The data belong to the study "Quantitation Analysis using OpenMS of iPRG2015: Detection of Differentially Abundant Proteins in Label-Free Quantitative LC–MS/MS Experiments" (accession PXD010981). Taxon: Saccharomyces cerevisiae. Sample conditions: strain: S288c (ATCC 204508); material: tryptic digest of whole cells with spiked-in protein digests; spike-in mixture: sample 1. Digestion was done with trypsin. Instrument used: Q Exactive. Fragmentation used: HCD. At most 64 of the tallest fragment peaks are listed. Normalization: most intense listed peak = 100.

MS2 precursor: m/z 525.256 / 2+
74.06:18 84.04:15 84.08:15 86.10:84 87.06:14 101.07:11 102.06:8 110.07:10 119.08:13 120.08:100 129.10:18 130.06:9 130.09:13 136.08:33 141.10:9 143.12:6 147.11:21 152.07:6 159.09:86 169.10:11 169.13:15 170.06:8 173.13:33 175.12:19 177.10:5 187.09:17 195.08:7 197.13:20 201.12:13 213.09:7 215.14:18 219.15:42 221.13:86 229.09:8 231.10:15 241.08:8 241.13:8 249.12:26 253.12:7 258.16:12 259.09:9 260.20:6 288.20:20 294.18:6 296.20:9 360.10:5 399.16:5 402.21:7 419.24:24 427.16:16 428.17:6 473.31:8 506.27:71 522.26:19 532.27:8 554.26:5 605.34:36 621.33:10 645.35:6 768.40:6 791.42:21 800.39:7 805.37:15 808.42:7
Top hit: EEWVSPFR, confident
Modified residues: none; Elemental formula: C49H68N12O14; Theoretical neutral mass: 1048.4978 Da; Matched intensity: 36%; Bonds covered: 5 of 7; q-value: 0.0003; Species: Saccharomyces cerevisiae; Precursor neutral mass: 1048.497 Da; Order not shown by the fragments: P6-F7
Peaks accounted for:
| m/z | ion |
|---|---|
| 84.04 | imm. E-H2O |
| 102.06 | a1 |
| 120.08 | imm. F |
| 159.09 | imm. W |
| 175.12 | y1 |
| 231.10 | a2 |
| 241.08 | b2-H2O |
| 259.09 | b2 |
| 402.21 | y3-NH3 |
| 419.24 | y3 |
| 427.16 | b3-H2O |
| 506.27 | y4 |
| 605.34 | y5 |
| 791.42 | y6 |